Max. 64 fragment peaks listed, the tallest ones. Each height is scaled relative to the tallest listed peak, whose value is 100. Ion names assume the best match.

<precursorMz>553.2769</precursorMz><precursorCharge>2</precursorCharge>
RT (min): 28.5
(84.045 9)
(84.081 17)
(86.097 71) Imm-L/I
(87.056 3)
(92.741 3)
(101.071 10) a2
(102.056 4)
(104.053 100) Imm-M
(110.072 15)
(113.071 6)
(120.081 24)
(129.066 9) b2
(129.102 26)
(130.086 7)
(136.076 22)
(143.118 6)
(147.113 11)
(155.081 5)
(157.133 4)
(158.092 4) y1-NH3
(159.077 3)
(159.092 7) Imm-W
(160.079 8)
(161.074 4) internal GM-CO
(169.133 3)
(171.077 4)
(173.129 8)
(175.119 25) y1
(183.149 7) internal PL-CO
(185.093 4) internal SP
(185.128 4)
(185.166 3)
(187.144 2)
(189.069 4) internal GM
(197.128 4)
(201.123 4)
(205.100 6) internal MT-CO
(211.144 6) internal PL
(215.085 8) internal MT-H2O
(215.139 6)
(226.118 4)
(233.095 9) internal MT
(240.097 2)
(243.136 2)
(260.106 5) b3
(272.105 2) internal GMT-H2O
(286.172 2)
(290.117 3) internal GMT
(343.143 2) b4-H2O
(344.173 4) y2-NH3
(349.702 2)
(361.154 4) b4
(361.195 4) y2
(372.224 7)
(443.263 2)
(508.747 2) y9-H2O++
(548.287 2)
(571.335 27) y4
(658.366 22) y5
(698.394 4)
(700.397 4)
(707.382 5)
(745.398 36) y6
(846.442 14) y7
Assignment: AGMTSSPLWR - confident, 99%
Formula: C48H76N14O14S; Calculated monoisotopic mass: 1104.5386 Da; Backbone bonds with an ion: 7 of 9; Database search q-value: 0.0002; Precursor neutral mass: 1104.539 Da; Residues the ladder does not order: A1-G2, P7-L8

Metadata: The digestion used trypsin. Analysis was carried out on Q Exactive.